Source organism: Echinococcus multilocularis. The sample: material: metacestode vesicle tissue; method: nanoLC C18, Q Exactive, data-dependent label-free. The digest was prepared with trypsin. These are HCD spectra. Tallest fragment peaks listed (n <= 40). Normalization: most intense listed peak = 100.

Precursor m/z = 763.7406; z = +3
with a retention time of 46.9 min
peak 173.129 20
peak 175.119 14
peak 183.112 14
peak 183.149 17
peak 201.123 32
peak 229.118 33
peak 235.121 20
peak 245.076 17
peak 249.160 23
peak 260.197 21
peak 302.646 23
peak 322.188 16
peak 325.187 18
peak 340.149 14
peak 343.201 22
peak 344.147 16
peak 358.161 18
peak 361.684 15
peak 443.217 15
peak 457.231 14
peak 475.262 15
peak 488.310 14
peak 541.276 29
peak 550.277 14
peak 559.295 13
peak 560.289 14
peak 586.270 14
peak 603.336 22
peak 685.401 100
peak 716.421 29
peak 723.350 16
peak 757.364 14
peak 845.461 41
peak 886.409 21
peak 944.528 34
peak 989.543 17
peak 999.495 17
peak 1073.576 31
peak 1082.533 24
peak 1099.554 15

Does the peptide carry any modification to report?
No modifications to list.

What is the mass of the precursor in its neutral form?
2288.200 Da. Working: subtract the proton mass 1.00728 from the m/z, then multiply by 3.

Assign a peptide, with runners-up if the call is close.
{"QTIPHYYLTVEVELDEVLK": "99%"}

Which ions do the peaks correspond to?
173.129,internal TV-CO
183.112,internal TV-H2O
201.123,internal TV
229.118,internal VE
235.121,internal PH
245.076,internal DE
260.197,y2
325.187,b3-H2O
340.149,internal EVE-H2O
343.201,b3
344.147,internal DEV
358.161,internal EVE
361.684,b6-H2O(2+)
443.217,b7-H2O(2+)
457.231,internal VEVE
488.310,y4
550.277,b9-H2O(2+)
559.295,b9(2+)
560.289,b5-NH3
603.336,y5
716.421,y6
723.350,b6-NH3
845.461,y7
886.409,b7-NH3
944.528,y8
999.495,b8-NH3
1073.576,y9
1099.554,b9-H2O

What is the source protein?
Acetyltransferase component of pyruvate dehydrogenase complex (EmuJ_000321550, A0A068XV20), residues 287 to 305.

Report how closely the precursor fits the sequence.
Since the calculated m/z is 763.7386, the error works out to +2.6 ppm.

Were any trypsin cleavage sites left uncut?
No, none.